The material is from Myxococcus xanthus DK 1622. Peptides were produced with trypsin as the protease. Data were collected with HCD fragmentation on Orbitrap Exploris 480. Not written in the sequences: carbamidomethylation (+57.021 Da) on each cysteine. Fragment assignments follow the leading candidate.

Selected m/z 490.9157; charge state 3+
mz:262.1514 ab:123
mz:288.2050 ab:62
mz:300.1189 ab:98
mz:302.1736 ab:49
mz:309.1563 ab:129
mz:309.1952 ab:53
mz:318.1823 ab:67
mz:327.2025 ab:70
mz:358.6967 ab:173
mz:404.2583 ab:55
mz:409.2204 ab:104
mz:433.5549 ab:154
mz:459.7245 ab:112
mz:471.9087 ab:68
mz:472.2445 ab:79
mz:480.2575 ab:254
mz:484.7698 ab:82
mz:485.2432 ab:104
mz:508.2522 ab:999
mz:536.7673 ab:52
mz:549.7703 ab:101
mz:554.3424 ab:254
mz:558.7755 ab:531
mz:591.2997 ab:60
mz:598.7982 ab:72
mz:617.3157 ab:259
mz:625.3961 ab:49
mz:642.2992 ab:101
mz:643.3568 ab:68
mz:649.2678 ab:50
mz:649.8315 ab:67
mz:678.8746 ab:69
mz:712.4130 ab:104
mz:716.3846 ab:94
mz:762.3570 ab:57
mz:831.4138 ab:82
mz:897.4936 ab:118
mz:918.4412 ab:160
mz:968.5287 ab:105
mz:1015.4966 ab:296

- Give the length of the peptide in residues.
  Number of residues: 14.

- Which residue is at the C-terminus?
  That is arginine (R).

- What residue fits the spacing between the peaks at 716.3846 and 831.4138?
  Measured gap 115.0292 versus residue mass 115.0269: a match to aspartate (D).

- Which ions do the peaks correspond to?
  409.2204 = y3+ +YAR; 480.2575 = y4+ +A; 617.3157 = y5+ +H; 716.3846 = y6+ +V; 358.6967 = y6++; 831.4138 = y7+ +D; 918.4412 = y8+ +S; 459.7245 = y8++; 1015.4966 = y9+ +P; 508.2522 = y9++; 558.7755 = y10++ +T; 471.9087 = y13+++ +PSL; 549.7703 = y10-H2O++; 649.8315 = y12-H2O++; 485.2432 = precursor-NH3+++; 300.1189 = internal PSD; 302.1736 = internal SLT; 472.2445 = y13+++ isotope

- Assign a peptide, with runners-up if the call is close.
  GPSLTPSDVHAYAR
Probability: 0.99